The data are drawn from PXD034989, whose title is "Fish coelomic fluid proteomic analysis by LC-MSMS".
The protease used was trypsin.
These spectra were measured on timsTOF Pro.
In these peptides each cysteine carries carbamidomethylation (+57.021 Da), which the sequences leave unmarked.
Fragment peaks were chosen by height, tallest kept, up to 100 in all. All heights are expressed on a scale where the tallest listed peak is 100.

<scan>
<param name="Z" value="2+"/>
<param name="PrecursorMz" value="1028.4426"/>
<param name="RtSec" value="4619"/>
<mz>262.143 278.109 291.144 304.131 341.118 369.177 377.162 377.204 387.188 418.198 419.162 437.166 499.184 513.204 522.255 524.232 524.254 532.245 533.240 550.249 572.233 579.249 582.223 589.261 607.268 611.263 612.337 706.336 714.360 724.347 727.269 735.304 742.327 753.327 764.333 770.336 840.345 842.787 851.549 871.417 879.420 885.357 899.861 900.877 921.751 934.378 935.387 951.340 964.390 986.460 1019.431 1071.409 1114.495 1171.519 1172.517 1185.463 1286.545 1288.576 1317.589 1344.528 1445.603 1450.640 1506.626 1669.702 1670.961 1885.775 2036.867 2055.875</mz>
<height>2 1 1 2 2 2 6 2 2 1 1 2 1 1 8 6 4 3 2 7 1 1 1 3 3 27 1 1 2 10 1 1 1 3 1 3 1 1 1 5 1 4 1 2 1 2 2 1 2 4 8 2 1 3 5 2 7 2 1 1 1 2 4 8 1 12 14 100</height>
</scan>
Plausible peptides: {"GISEYGYDGENFLSFDDK": 0.99}
PTMs: none | Calculated monoisotopic mass: 2054.8745 Da | Matched intensity: 77% | Cleavages seen: 15 of 17 | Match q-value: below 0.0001 | From protein: LOW QUALITY PROTEIN: major histocompatibility complex class I-related gene protein-like (LOC122138852, A0A9R0A8K4) | Order not fixed by the main ion series: G1-I2, D17-K18
Fragment ions: 262.143: y2+ | 369.177: b4-H2O+ | 377.162: y3+ | 387.188: b4+ | 437.166: SEYG internal | 522.255: a5+ | 524.232: y4+ | 532.245: b5-H2O+ | 550.249: b5+ | 589.261: b6-H2O+ | 607.268: b6+ | 611.263: y5+ | 706.336: y6-H2O+ | 724.347: y6+ | 770.336: b7+ | 871.417: y7+ | 885.357: b8+ | 899.861: y15++ | 934.378: y16-H2O++ | 1019.431: parent-H2O++ | 1071.409: b10+ | 1114.495: y9+ | 1171.519: y10+ | 1185.463: b11+ | 1286.545: y11+ | 1445.603: b13+ | 1506.626: y13+ | 1669.702: y14+ | 1885.775: y16+ | 2055.875: parent+